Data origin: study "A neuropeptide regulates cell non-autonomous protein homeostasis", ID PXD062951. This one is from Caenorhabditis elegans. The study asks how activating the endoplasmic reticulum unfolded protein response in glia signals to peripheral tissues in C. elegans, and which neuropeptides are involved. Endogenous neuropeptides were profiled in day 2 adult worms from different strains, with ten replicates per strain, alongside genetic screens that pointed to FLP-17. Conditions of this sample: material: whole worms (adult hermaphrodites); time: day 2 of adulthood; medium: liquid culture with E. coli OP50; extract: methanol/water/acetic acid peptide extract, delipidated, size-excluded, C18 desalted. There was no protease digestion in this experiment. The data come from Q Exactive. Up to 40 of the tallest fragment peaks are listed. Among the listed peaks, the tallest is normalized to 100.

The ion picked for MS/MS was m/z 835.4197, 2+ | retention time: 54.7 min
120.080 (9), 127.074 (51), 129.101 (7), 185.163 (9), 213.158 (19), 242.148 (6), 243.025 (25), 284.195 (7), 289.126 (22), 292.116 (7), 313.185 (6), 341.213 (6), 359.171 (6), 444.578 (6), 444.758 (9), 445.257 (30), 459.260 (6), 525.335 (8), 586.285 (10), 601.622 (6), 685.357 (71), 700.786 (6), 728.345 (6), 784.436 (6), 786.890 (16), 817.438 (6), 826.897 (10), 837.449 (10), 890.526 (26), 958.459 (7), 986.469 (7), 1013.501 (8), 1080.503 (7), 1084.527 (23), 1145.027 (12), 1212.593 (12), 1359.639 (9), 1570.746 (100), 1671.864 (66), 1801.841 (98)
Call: VPNFQADNVPEAGGRV
Estimated confidence: 99%
Runners-up: none found
Monoisotopic mass: 1668.8220 Da
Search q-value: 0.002
Protein match: Neuropeptide-Like Protein (nlp-39, O17707)
Position in protein: 50-65
Neutral mass: 1668.825 Da
Order taken from the database: P2-N3, D7-N8, P10-E11, A12-V16
Peak identities:
  1570.746 y15+
  685.357 y7+
  1084.527 y11+
  1212.593 y12+
  826.897 precursor-NH3++
  586.285 b5+
  1359.639 y13+
  120.080 imm(F)
  1013.501 y10+
  359.171 int. PNF
  459.260 y5+
  784.436 y8+
  728.345 y14-H2O++